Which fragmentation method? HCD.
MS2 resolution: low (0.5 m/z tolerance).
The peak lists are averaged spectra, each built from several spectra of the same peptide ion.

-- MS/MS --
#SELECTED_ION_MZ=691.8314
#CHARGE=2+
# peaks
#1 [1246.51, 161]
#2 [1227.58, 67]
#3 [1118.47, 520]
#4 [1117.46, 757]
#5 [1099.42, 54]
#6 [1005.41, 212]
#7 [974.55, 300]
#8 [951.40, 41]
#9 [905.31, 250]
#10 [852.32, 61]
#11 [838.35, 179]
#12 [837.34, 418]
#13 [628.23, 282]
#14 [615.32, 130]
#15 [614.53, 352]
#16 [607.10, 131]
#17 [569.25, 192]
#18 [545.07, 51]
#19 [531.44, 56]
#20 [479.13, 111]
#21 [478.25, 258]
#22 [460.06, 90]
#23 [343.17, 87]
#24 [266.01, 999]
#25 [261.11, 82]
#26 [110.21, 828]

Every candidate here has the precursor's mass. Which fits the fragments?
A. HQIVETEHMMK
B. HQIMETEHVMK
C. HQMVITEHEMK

A

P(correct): 99%
Peak labels: 905.31 -> y7, 1117.46 -> y9, 266.01 -> b2, 478.25 -> b4, 607.10 -> b5, 837.34 -> b7, 974.55 -> b8, 261.11 -> y2-NH3, 1099.42 -> y9-H2O, 1227.58 -> y10-H2O, 460.06 -> b4-H2O, 479.13 -> b4 isotope, 838.35 -> b7 isotope, 1118.47 -> y9 isotope